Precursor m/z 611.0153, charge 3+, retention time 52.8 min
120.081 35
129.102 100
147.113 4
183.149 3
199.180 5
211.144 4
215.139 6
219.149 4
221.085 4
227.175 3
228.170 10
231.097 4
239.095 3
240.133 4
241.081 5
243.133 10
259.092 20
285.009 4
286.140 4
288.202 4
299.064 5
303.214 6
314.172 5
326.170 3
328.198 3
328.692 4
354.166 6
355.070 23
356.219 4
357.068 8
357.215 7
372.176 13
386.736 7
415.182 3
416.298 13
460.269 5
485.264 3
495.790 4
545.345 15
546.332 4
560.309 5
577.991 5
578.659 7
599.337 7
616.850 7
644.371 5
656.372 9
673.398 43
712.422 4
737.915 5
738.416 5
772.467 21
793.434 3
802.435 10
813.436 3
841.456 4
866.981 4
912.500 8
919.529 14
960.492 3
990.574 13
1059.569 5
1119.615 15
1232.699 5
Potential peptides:
1. VKEEIIEAFVQELRK - 0.99
Mods: none; Formula: C83H139N21O25; Theoretical neutral mass: 1830.0251 Da; Mass error: -0.6 ppm; Cleavages seen: 13 of 14; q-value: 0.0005; From protein: Vasodilator-stimulated phosphoprotein (VASP, P50552); Residues: 362-376; Observed mass: 1830.024 Da; Residues whose order the peaks leave open: E4-I5
Peak labels: 120.08 is imm. F, 129.10 is y1-H2O, 147.11 is y1, 199.18 is int(II-CO), 211.14 is b2-NH3, 215.14 is int(EI-CO), 227.18 is int(II), 228.17 is b2, 231.10 is int(EE-CO), 241.08 is int(EE-H2O), 243.13 is int(EI), 259.09 is int(EE), 303.21 is y2, 314.17 is int(IEA), 328.20 is y5-H2O 2+, 328.69 is y5-NH3 2+, 354.17 is int(EEI-H2O), 356.22 is int(EII), 357.22 is b3, 372.18 is int(EEI), 386.74 is y6 2+, 416.30 is y3, 460.27 is y7 2+, 495.79 is y8 2+, 545.35 is y4, 560.31 is y9 2+, 577.99 is y14 3+, 599.34 is b5, 616.85 is y10 2+, 656.37 is y5-NH3, 673.40 is y5, 712.42 is b6, 737.92 is y12 2+, 738.42 is y12 2+ iso1, 772.47 is y6, 793.43 is y13-H2O 2+, 802.44 is y13 2+, 841.46 is b7, 912.50 is b8, 919.53 is y7, 990.57 is y8, 1059.57 is b9, 1119.62 is y9, 1232.70 is y10

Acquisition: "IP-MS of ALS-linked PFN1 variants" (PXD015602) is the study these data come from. Material from Homo sapiens was analysed. Enzyme used for proteolysis: trypsin. Data were collected with HCD fragmentation on Q Exactive.